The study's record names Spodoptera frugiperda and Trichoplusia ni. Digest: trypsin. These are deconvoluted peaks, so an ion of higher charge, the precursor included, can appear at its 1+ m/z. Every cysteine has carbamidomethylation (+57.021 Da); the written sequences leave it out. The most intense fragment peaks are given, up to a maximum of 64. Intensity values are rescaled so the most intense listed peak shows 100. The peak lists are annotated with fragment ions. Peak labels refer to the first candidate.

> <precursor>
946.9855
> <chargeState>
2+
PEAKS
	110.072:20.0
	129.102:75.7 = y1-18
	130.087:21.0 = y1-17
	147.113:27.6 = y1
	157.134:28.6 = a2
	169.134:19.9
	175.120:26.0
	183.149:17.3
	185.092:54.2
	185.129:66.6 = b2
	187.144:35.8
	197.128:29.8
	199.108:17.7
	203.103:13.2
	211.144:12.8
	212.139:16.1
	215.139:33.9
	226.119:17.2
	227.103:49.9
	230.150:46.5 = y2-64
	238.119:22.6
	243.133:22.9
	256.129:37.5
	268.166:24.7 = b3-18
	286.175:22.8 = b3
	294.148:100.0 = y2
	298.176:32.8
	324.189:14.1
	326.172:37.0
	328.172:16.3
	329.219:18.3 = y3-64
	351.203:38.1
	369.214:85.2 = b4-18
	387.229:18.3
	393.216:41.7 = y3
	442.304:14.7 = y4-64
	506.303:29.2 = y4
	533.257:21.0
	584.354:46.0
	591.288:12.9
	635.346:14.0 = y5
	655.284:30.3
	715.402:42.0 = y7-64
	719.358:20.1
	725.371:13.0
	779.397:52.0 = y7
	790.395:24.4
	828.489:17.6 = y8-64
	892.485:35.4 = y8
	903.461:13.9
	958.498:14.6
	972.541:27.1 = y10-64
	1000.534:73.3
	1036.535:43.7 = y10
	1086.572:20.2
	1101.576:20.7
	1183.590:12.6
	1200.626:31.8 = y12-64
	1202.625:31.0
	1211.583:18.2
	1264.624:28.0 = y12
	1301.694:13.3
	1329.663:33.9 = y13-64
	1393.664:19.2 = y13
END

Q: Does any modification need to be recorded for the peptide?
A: Yes, it has oxidation on M17.

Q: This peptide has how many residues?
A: A total of 18 residues.

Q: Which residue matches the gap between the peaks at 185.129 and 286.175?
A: That is a gap of 101.046, so it matches threonine (T) (residue mass 101.048).

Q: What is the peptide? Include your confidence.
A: IATTLENNGSLGSELVM(ox)K, 99%

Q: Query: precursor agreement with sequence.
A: Calculation gives m/z 946.9853, hence an error of +0.2 ppm.

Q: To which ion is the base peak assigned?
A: The m/z 294.148 peak is y2, meaning the last 2 residues (MK), charge 1+.

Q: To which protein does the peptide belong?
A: NFX1-type zinc finger-containing protein 1 isoform X1 (LOC118268862, A0A9R0EJV6, Spodoptera frugiperda), residues 1196 to 1213.

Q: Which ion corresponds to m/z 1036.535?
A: You are looking at y10 at m/z 1036.535, which corresponds to the last 10 residues (GSLGSELVMK), charge 1+.